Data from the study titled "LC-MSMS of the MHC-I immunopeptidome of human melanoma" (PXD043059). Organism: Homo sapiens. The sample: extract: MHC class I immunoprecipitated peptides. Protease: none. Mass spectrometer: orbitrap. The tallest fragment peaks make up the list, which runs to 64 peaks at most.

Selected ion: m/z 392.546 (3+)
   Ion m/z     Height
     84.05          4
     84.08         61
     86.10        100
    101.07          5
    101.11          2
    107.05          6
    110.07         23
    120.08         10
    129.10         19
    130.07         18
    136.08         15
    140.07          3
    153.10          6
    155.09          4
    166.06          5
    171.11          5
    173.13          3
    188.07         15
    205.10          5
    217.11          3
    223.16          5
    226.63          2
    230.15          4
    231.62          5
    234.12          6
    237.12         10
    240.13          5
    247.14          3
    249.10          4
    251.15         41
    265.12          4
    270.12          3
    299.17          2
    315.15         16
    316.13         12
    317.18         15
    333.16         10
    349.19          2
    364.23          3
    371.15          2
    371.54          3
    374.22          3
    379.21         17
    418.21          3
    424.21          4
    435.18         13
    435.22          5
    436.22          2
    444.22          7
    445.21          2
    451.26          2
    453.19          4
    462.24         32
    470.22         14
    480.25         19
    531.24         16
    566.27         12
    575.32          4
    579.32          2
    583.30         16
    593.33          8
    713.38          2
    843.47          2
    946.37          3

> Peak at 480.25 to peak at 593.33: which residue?
The step is 113.08; leucine or isoleucine (L/I) has residue mass 113.08 and matches it.

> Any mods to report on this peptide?
The answer is no.

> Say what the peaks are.
86.10 is L/I immonium; 84.08 is K-NH3 immonium; 251.15 is internal-LH; 462.24 is b_4-H2O; 110.07 is H immonium; 480.25 is b_4; 379.21 is internal-LHQ; 315.15 is y_2-H2O; 583.30 is y_4; 136.08 is Y immonium; 470.22 is y_3; 566.27 is y_4-NH3; 316.13 is y_2-NH3; 237.12 is internal-TY-CO; 333.16 is y_2; 593.33 is b_5; 231.62 is b_4-H2O²⁺; 101.07 is Q immonium; 223.16 is internal-LH-CO; 205.10 is y_1; 230.15 is b_2; 575.32 is b_5-H2O; 265.12 is internal-TY; 453.19 is y_3-NH3; 84.05 is Q-NH3 immonium; 364.23 is internal-LLH; 843.47 is b_7; 101.11 is a_1; 451.26 is internal-SLLH

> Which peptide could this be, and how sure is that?
KTYSLLHQW, 98%

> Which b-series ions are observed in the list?
b2, b4, b5 and b7.

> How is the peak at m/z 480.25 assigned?
The peak at m/z 480.25 belongs to b_4, i.e. the first 4 residues (KTYS), charge 1+.

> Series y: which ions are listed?
y1, y2, y3 and y4.